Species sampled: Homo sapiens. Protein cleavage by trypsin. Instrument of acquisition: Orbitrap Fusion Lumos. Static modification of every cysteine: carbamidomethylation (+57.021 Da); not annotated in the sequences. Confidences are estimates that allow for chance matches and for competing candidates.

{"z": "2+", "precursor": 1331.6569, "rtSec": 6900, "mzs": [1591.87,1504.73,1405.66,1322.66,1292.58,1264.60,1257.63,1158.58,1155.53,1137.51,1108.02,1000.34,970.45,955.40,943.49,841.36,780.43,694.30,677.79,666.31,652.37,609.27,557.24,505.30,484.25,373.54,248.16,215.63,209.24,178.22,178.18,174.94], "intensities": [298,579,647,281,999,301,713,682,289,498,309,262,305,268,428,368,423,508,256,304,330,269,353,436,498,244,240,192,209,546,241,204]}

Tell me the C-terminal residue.
K, that is, lysine.

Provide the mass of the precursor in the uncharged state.
2661.299 Da, where the mass equals 2 times (m/z − 1.00728).

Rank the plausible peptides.
1. [Gln->pyro-Glu]-QVMNTHFNSLHIVNTYGAFGSITK - 99%

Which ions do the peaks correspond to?
y2+ +TK	248.16
y5+ +GSI	505.30
y6+ +F	652.37
y8+ +GA	780.43
y9+ +Y	943.49
y11+ +NT	1158.58
y12+ +V	1257.63
b5+	557.24
b6+ +H	694.30
b7+ +F	841.36
b8+ +N	955.40
b10+ +SL	1155.53
b11+ +H	1292.58
b12+ +I	1405.66
b13+ +V	1504.73
b17++	970.45
b20++ +AFG	1108.02
b10-H2O+	1137.51
precursor-H2O++	1322.66

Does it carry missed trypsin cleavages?
No, none.

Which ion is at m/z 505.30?
m/z 505.30 is identified as y5+, representing the last 5 residues (GSITK), charge 1+.